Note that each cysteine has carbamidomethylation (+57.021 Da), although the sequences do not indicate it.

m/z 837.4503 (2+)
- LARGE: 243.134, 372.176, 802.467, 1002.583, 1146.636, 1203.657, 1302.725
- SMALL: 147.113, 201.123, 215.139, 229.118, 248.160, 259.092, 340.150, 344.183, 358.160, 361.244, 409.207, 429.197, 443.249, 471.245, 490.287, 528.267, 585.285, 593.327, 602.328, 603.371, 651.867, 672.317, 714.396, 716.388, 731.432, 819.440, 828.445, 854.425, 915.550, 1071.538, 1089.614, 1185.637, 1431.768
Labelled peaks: 147.113 -> y1, 248.160 -> y2, 361.244 -> y3, 490.287 -> y4, 603.371 -> y5, 731.432 -> y6, 802.467 -> y7, 915.550 -> y8, 1002.583 -> y9, 1089.614 -> y10, 1146.636 -> y11, 1203.657 -> y12, 602.328 -> y12(2+), 1302.725 -> y13, 651.867 -> y13(2+), 1431.768 -> y14, 716.388 -> y14(2+), 243.134 -> b2, 372.176 -> b3, 471.245 -> b4, 528.267 -> b5, 585.285 -> b6, 672.317 -> b7, 1071.538 -> b11, 714.396 -> y6-17, 1185.637 -> y12-18, 593.327 -> y12-18(2+), 854.425 -> b9-18, 215.139 -> a2, 344.183 -> a3, 443.249 -> a4, 828.445 -> parent-18(2+), 201.123 -> int(SL), 229.118 -> int(EV), 259.092 -> int(EE), 340.150 -> int(EEV-18), 358.160 -> int(EEV)
Best hit: LEEVGGSSLAQLEITK 99%
Calculated mass: 1672.8883 Da
Precursor neutral mass: 1672.886 Da
Stretches of unproven order: L1-E2

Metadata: Sample conditions: run type: standard. Peptides were fragmented with HCD. No biological sample was used; the peptides were synthesised.